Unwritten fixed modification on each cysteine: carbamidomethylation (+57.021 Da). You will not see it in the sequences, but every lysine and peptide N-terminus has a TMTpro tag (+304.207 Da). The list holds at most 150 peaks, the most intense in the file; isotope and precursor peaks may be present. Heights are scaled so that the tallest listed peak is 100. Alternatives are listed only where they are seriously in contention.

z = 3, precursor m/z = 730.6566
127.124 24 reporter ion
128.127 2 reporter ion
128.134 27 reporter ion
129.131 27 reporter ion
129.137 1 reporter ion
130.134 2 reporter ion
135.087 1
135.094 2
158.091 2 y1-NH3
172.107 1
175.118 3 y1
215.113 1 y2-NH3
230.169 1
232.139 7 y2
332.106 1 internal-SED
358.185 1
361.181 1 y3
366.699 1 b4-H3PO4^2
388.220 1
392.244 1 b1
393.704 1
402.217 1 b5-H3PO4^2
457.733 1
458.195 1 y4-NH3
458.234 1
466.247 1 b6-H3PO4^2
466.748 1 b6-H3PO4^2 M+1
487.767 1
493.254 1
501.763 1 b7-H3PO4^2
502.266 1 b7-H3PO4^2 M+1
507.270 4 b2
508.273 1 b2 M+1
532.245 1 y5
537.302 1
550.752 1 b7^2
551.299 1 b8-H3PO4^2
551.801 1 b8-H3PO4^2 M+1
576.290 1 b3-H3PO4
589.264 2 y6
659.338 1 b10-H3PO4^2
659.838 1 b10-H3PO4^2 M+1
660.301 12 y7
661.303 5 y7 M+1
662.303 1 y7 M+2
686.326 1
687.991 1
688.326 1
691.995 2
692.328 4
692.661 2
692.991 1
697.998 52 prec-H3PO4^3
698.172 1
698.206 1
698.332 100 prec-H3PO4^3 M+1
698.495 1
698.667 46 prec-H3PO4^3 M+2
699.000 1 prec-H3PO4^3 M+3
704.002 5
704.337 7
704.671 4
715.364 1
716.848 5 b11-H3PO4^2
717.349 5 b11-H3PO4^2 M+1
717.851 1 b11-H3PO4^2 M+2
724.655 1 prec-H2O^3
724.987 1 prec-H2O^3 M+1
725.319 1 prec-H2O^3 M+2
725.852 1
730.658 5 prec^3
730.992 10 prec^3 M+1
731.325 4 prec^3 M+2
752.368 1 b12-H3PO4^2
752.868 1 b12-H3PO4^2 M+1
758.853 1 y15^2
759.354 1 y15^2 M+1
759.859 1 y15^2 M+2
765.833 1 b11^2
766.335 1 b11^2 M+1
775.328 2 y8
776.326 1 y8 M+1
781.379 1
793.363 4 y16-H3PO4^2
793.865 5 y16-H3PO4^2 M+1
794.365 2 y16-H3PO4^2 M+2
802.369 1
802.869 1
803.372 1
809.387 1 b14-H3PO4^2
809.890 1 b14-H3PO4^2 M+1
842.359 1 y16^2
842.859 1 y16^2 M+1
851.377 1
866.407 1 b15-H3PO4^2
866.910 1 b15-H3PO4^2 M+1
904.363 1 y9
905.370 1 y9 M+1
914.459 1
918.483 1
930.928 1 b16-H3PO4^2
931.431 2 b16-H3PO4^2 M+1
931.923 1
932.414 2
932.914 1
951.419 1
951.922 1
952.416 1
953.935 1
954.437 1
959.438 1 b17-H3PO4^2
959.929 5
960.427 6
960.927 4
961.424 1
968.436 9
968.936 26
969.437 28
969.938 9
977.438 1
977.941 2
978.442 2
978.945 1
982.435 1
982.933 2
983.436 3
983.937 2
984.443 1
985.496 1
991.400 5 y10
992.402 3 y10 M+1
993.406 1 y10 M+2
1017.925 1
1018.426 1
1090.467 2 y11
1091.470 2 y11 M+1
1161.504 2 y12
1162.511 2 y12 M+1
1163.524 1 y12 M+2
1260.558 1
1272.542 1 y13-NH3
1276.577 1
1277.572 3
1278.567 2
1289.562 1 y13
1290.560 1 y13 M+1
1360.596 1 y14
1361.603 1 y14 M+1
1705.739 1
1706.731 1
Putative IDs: {"SDS(+79.97)RAQAVSEDAGGNEGR": "98%"}
Theoretical neutral mass: 2188.9671 Da; Error: -8.7 ppm; Explained intensity: 72%; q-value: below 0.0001; Organism: Homo sapiens; Neutral mass: 2188.948 Da

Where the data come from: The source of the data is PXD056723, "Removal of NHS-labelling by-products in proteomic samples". The study's record names Homo sapiens and Bos taurus. Sample details: strain: Expi293; material: cell line tryptic peptides; treatment: pooled quench conditions; extract: phosphopeptide enriched (Zr IMAC); pooled channels: Tris, hydroxylamine, methylamine quench. Protein digestion was performed with trypsin. These are HCD spectra acquired on Orbitrap Ascend.